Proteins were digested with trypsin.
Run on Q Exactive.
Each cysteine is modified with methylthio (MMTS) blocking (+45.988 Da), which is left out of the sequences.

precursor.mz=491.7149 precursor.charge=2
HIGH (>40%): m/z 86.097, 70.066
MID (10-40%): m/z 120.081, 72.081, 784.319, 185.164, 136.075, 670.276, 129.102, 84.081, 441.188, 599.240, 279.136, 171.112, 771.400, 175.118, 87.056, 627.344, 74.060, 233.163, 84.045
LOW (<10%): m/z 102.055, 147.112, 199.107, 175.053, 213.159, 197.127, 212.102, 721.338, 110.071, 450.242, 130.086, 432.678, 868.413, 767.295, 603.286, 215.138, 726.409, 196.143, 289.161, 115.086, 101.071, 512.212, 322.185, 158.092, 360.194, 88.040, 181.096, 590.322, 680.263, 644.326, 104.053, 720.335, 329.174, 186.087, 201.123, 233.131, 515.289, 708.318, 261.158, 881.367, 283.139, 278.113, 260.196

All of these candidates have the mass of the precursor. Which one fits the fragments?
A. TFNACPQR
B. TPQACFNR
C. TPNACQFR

C (TPNACQFR).

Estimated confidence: 0.99
Fragment assignments: y1 (175.12), y2 (322.19), y3 (450.24), y4 (599.24), y5 (670.28), y6 (784.32), y7 (881.37), y7++ (441.19), b2 (199.11), y1-NH3 (158.09), y6-NH3 (767.30), y7-NH3++ (432.68), b2-H2O (181.10), a1 (74.06), a2 (171.11), PNA internal (283.14), immonium P (70.07), immonium Q-NH3 (84.05), immonium N (87.06), immonium Q (101.07), immonium F (120.08)